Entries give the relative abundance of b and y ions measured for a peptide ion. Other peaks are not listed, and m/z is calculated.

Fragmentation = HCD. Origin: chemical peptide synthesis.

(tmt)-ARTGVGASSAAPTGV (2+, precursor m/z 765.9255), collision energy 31
175.108|2 y2
276.155|10 y3
301.207|1 b1
373.208|100 y4
444.245|13 y5
457.308|1 b2
465.272|2 b8(2+)
508.788|6 b9(2+)
544.307|25 b10(2+)
579.825|78 b11(2+)
628.351|9 b12(2+)
678.875|29 b13(2+)
707.386|18 b14(2+)
714.446|2 b5
842.505|2 b7
929.537|1 b8
1016.569|2 b9
1087.606|7 b10
1158.643|42 b11

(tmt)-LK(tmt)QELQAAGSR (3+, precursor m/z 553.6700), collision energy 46
175.119|64 y1
262.151|7 y2
319.172|13 y3
343.254|32 b1
350.760|22 b2(2+)
390.210|21 y4
414.789|32 b3(2+)
461.247|30 y5
479.310|100 b4(2+)
535.852|40 b5(2+)
589.305|22 y6
599.882|48 b6(2+)
635.400|9 b7(2+)
658.878|8 y10(2+)
670.919|1 b8(2+)
702.389|38 y7
828.571|3 b3
831.432|15 y8
957.613|7 b4
959.490|16 y9
1070.697|3 b5

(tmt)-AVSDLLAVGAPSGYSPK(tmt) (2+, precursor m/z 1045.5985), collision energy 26
301.207|19 b1
376.276|10 y1
400.276|26 b2
473.328|96 y2
487.308|10 b3
560.361|40 y3
602.335|72 b4
715.419|37 b5
723.424|5 y4
780.445|10 y5
828.503|59 b6
867.477|4 y6
899.540|68 b7
964.530|100 y7
998.608|91 b8
1035.567|19 y8
1055.630|24 b9
1092.589|86 y9
1126.667|51 b10
1191.657|23 y10
1262.694|18 y11
1310.752|2 b12
1375.778|6 y12
1488.862|8 y13
1530.837|3 b14
1603.889|1 y14
1617.869|4 b15
1690.921|2 y15

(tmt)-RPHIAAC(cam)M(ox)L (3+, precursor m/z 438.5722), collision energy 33
132.102|9 y1
279.137|4 y2
310.695|5 b3(2+)
367.237|10 b4(2+)
386.271|3 b1
402.756|41 b5(2+)
438.274|99 b6(2+)
518.290|100 b7(2+)
591.807|15 b8(2+)
620.383|1 b3
875.541|1 b6

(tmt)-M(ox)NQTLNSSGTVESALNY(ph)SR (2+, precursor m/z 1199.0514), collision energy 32
175.119|49 y1
262.151|21 y2
377.206|34 b1
491.249|23 b2
505.181|25 y3
619.224|42 y4
619.307|28 b3
720.355|37 b4
732.308|44 y5
803.345|29 y6
833.439|34 b5
890.377|100 y7
947.482|24 b6
1019.419|38 y8
1034.514|21 b7
1219.535|19 y10
1276.557|41 y11
1363.589|40 y12
1378.683|15 b11
1450.621|43 y13
1507.726|23 b12
1564.664|44 y14
1677.748|25 y15